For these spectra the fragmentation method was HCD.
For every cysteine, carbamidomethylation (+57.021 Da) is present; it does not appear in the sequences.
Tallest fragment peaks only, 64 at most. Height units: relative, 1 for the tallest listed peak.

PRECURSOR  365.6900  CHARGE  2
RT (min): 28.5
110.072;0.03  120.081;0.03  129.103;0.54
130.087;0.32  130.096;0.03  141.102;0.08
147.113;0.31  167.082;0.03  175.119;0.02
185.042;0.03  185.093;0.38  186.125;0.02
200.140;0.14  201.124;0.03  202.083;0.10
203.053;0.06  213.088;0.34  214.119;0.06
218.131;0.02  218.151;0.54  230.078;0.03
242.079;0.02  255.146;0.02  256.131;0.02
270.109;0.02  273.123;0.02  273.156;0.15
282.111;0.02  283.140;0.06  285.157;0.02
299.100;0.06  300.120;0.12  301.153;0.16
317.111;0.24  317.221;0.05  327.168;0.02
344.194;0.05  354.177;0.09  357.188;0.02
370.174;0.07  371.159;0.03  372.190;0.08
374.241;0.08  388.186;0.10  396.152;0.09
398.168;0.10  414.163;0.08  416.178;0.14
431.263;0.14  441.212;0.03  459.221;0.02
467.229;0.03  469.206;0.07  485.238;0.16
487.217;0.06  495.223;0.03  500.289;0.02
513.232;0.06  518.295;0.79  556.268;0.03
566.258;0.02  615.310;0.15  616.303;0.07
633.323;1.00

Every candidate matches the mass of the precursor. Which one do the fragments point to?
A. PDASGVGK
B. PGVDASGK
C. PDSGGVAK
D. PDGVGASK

Option C. Ion types: b and y; matched: 5 for A, 2 for B, 11 for C and 5 for D.

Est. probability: 99%
Peak identities:
* 633.323 = y7
* 518.295 = y6
* 218.151 = y2
* 129.103 = y1-18
* 185.093 = a2
* 213.088 = b2
* 130.087 = y1-17
* 147.113 = y1
* 317.111 = DSGG internal
* 301.153 = SGGV internal
* 485.238 = a6
* 615.310 = y7-18
* 200.140 = y2-18
* 431.263 = y5
* 300.120 = b3
* 202.083 = SGG internal
* 396.152 = b5-18
* 414.163 = b5
* 374.241 = y4
* 513.232 = b6
* 214.119 = GGV internal
* 317.221 = y3
* 201.124 = y2-17
* 495.223 = b6-18
* 282.111 = b3-18
* 566.258 = b7-18
* 285.157 = GGVA internal
* 500.289 = y6-18